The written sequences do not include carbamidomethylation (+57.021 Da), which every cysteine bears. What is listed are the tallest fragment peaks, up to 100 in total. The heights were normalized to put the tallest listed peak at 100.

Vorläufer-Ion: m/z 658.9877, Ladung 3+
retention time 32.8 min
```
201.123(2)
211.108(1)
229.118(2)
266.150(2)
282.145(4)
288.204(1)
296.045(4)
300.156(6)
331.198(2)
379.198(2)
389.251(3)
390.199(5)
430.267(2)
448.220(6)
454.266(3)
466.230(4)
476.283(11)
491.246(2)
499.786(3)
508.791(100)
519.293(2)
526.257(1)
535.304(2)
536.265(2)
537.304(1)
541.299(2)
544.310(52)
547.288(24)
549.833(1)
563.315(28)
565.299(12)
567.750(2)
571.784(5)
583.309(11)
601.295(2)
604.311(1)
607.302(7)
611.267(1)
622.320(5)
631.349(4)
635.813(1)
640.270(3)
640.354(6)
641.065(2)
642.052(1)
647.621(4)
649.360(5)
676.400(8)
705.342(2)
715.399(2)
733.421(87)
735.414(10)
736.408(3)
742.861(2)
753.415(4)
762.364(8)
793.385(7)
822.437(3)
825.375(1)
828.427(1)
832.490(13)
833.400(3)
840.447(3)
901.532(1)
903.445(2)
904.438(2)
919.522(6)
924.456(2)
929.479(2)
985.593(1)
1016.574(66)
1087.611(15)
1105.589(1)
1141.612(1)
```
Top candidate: NNNTNVPGIFAAGDVTDQK
Confidence: highly likely
Molecular formula: C83H131N25O31
Theoretical neutral mass: 1973.9443 Da
Intensity explained: 5%
Backbone bonds with an ion: 7 of 18
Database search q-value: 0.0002
Protein's organism: Staphylococcus aureus
Observed mass: 1973.941 Da
Peak labels: 390.199 y3, 491.246 y4, 526.257 y10 2+, 640.270 b6-NH3, 705.342 y6, 762.364 y7, 833.400 y8, 904.438 y9, 924.456 b9

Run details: Biological source: Staphylococcus aureus. Activity-based protein profiling was used to find active retaining glycosidases in methicillin-resistant Staphylococcus aureus as possible drug targets. Live USA300 JE2 cells were labelled with a cocktail of three biotinylated glycosidase probes or with DMSO vehicle, in three biological replicates, and the probe-bound proteins were enriched on streptavidin and identified by LC-MS/MS. Candidate enzymes were then tested by CRISPRi silencing for growth, biofilm formation and virulence. Proteins were subjected to digestion with trypsin. Instrument and fragmentation method: LTQ Orbitrap, CID.